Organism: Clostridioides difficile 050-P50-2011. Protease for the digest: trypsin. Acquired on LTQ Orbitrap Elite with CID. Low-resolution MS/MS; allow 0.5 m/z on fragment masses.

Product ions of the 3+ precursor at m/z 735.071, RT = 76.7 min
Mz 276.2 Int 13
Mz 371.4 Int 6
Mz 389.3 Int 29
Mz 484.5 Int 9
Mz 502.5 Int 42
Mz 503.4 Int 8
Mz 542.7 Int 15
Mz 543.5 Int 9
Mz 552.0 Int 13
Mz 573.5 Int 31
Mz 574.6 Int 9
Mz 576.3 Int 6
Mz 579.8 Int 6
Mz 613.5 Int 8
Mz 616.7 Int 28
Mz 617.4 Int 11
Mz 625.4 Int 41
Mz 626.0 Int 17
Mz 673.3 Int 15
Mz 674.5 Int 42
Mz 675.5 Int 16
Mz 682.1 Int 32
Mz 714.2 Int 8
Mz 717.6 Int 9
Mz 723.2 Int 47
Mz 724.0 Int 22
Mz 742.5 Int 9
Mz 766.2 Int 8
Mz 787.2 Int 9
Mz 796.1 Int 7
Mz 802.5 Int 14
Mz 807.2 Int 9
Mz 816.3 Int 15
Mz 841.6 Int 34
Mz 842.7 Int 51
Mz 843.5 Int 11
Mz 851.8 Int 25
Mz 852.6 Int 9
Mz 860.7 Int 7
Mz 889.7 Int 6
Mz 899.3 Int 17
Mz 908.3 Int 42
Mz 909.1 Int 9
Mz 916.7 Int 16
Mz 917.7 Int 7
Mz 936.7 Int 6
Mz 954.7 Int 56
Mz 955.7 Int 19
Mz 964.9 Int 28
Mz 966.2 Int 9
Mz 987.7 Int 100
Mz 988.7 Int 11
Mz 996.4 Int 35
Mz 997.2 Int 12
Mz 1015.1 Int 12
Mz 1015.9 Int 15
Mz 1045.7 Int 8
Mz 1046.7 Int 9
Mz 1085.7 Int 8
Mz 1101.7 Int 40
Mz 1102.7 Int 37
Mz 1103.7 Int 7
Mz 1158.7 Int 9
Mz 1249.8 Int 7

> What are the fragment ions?
* 276.2 = y2+
* 389.3 = y3+
* 484.5 = b5+
* 502.5 = y4+
* 503.4 = y4+ M+1
* 573.5 = y5+
* 574.6 = y5+ M+1
* 579.8 = b11++
* 613.5 = b6+
* 625.4 = y11++
* 674.5 = y6+
* 675.5 = y6+ M+1
* 682.1 = y12++
* 742.5 = b7+
* 787.2 = y14-H2O++
* 796.1 = y14++
* 802.5 = y7+
* 807.2 = b15-H2O++
* 816.3 = b15++
* 841.6 = b8+
* 842.7 = b16-H2O++
* 851.8 = b16++ or y15-H2O++
* 860.7 = y15++
* 899.3 = b17-H2O++
* 908.3 = b17++
* 916.7 = y8+
* 917.7 = y8+ M+1
* 936.7 = b9-H2O+
* 954.7 = b9+
* 955.7 = b9+ M+1
* 964.9 = b18++
* 996.4 = y18++
* 1015.1 = b19++
* 1045.7 = y9+
* 1085.7 = y10-NH3+
* 1101.7 = b10+
* 1158.7 = b11+
* 1249.8 = y11+

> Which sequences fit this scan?
VISALEEVIFGENQTALLTR
ID confidence: 0.99

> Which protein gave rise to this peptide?
DUF4132 domain-containing protein (KRQ00_003468, A0A9P3WVS3), residues 178 to 197 (not unique: other genes encoding it, 5).

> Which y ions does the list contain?
y2, y3, y4, y5, y6, y7, y8, y9, y11, y12, y14, y15 and y18.